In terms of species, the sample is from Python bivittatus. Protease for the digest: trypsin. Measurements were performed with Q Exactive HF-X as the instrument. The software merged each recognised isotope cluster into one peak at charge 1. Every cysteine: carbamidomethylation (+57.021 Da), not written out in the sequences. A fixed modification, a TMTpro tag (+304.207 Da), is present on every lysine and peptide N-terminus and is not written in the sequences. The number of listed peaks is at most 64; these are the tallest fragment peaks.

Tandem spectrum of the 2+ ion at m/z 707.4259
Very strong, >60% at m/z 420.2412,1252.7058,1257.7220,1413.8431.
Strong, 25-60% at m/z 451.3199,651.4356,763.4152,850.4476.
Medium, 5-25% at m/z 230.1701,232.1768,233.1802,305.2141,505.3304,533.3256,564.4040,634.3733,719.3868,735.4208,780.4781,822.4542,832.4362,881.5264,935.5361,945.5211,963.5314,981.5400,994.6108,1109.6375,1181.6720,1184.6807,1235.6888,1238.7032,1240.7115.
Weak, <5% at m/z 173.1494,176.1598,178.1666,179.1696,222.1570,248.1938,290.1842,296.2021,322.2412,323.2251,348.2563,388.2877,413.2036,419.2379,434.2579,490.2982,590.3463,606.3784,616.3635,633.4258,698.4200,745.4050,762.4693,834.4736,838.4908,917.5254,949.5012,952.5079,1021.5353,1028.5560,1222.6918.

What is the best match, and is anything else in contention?
DITESIK
Estimated probability: 0.99

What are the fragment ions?
305.2141 intact tag, 420.2412 b1, 451.3199 y1, 505.3304 a2, 533.3256 b2, 564.4040 y2, 606.3784 a3, 616.3635 b3-H2O, 633.4258 y3-H2O, 634.3733 b3, 651.4356 y3, 698.4200 p-H2O^2+, 735.4208 a4, 745.4050 b4-H2O, 762.4693 y4-H2O, 763.4152 b4, 780.4781 y4, 822.4542 a5, 832.4362 b5-H2O, 850.4476 b5, 881.5264 y5, 935.5361 a6, 945.5211 b6-H2O, 963.5314 b6, 994.6108 y6, 1413.8431 p

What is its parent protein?
Annexin (ANXA4, A0A9F5ISV2), residues 245 to 251.

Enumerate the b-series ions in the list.
b1, b2, b3, b4, b5 and b6.